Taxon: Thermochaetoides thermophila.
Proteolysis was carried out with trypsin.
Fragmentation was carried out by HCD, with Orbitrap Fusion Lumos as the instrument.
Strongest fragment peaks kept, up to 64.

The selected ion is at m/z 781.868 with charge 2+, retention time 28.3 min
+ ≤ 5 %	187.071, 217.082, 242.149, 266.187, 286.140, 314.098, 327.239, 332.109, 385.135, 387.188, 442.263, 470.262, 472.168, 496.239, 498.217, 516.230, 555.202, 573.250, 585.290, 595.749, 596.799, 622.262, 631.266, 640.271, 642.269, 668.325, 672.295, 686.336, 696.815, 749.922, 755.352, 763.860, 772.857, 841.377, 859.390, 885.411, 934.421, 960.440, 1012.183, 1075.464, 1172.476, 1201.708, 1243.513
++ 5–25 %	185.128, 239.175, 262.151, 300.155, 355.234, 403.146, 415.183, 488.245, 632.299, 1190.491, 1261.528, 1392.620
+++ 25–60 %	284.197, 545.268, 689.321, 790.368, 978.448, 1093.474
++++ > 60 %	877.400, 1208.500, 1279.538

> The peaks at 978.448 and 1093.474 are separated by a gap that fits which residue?
The residue matching the gap of 115.026 is aspartate (D), residue mass 115.027.

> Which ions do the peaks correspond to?
262.151 (y2 +SR), 488.245 (y4 +PE), 545.268 (y5 +G), 632.299 (y6 +S), 689.321 (y7 +G), 790.368 (y8 +T), 877.400 (y9 +S), 978.448 (y10 +T), 1093.474 (y11 +D), 1208.500 (y12 +D), 1279.538 (y13 +A), 640.271 (y13^2+), 1392.620 (y14 +I), 696.815 (y14^2+), 284.197 (b3 +GII), 355.234 (b4 +A), 470.262 (b5 +D), 585.290 (b6 +D), 686.336 (b7 +T), 672.295 (y7-NH3), 859.390 (y9-H2O), 960.440 (y10-H2O), 1075.464 (y11-H2O), 1190.491 (y12-H2O), 595.749 (y12-H2O^2+), 1261.528 (y13-H2O), 631.266 (y13-H2O^2+), 266.187 (b3-H2O), 668.325 (b7-H2O), 755.352 (b8-H2O), 327.239 (a4), 442.263 (a5), 772.857 (precursor-H2O^2+), 185.128 (IA internal), 187.071 (AD internal), 217.082 (DT internal), 300.155 (IAD internal), 314.098 (DDT-H2O internal), 332.109 (DDT internal), 403.146 (ADDT internal), 415.183 (IADD internal)

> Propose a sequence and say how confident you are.
GIIADDTSTGSGPESR (prob. 99%)

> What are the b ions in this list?
b3, b4, b5, b6 and b7.

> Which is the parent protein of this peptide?
Glucosidase 2 subunit beta (CTHT_0046400, G0S9M2, Chaetomium thermophilum), residues 376 to 391.